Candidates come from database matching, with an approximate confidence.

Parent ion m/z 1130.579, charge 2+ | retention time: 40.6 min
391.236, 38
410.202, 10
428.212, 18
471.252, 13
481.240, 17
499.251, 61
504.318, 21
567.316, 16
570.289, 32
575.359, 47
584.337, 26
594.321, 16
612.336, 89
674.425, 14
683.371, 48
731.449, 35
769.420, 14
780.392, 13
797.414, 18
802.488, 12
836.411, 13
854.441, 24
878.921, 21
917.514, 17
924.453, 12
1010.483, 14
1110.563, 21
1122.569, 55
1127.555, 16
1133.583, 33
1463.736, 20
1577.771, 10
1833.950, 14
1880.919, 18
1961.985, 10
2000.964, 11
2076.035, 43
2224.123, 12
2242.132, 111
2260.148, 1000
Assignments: 391.236 y(3)+ +MIK, 504.318 y(4)+ +L, 575.359 y(5)+ +A, 674.425 y(6)+ +V, 731.449 y(7)+ +G, 802.488 y(8)+ +A, 917.514 y(9)+ +D, 1133.583 y(11)+ +TD, 1463.736 y(15)+, 1577.771 y(16)+ +N, 1961.985 y(20)+, 2076.035 y(22)+ +GG, 428.212 b(5)+, 499.251 b(6)+ +A, 612.336 b(7)+ +I, 683.371 b(8)+ +A, 797.414 b(9)+ +N, 854.441 b(10)+ +G, 1127.555 b(13)+ +SSV, 2000.964 b(22)+, 410.202 b(5)-H2O+, 481.240 b(6)-H2O+, 594.321 b(7)-H2O+, 780.392 b(9)-NH3+, 836.411 b(10)-H2O+, 924.453 b(11)-NH3+, 1010.483 b(12)-H2O+, 471.252 a(6)+, 584.337 a(7)+, 769.420 a(9)+, 2260.148 prec+
Matches:
1) ALGGEAIANGSSVTDDAGVALMIK 0.99
PTMs: none | Molecular formula: C95H162N26O35S | Calculated monoisotopic mass: 2259.1417 Da | Matched intensity: 85% | Cleavages seen: 17 of 23 | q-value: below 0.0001 | Protein: Short-chain alcohol dehydrogenase (CCNA_02178, A0A0H3C9R0) | Location: 63-86 | Species: Caulobacter vibrioides | Measured neutral mass: 2259.143 Da | Order not fixed by the main ion series: A1-L2, S11-V13, T14-D15, I23-K24

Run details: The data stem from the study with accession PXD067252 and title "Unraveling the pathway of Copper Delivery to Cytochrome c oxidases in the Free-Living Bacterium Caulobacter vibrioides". The sample was taken from Caulobacter vibrioides NA1000. Experimental condition: strain: NA1000; material: whole cells. Enzymatic digestion was performed using trypsin. Recorded on timsTOF Pro.